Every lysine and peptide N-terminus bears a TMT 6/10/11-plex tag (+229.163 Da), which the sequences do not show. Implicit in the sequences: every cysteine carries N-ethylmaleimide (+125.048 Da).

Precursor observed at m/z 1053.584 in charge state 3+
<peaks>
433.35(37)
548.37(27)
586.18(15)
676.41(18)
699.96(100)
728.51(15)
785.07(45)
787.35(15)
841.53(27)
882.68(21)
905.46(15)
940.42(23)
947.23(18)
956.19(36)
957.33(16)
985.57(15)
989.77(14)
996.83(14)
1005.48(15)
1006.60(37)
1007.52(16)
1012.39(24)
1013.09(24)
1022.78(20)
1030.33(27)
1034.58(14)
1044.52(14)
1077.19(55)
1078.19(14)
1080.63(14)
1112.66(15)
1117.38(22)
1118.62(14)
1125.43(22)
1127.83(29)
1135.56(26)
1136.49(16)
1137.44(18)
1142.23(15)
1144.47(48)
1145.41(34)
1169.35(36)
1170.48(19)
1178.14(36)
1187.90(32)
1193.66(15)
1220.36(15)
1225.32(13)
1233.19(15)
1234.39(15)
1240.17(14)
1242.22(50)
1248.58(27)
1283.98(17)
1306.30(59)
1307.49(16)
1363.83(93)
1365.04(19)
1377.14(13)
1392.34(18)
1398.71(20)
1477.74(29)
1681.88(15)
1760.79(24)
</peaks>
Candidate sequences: {"RVQQMIGQIDGLITQLETTQQDGK": "99%"}
Calculated mass: 3157.7171 Da
Matched intensity: 65%
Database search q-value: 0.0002
Neutral mass: 3157.730 Da
Order not fixed by the main ion series: R1-M5, G7-Q8, I9-D10, T14-Q15
Fragment matches: 433.35 y2, 548.37 y3, 586.18 b8^2, 676.41 y4, 699.96 b10^2, 728.51 b11^2, 785.07 b12^2, 841.53 b13^2, 905.46 y6, 947.23 b15-18^2, 956.19 b15^2, 985.57 b6, 1006.60 y7, 1007.52 y7 iso1, 1012.39 b16^2, 1077.19 b17^2, 1127.83 b18^2, 1135.56 y8, 1136.49 y8 iso1, 1144.47 y19^2, 1169.35 b19-18^2, 1178.14 b19^2, 1233.19 b20-18^2, 1242.22 b20^2, 1248.58 y9, 1306.30 b21^2, 1363.83 b22^2, 1392.34 b23^2, 1398.71 b10, 1477.74 y11, 1681.88 b13, 1760.79 y14

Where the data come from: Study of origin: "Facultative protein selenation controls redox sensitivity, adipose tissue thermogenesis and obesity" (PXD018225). The sample comes from Mus musculus. Proteolytic enzyme: trypsin. MS instrument: LTQ Orbitrap Velos | fragmentation: CID. Fragment tolerance: 0.5 m/z.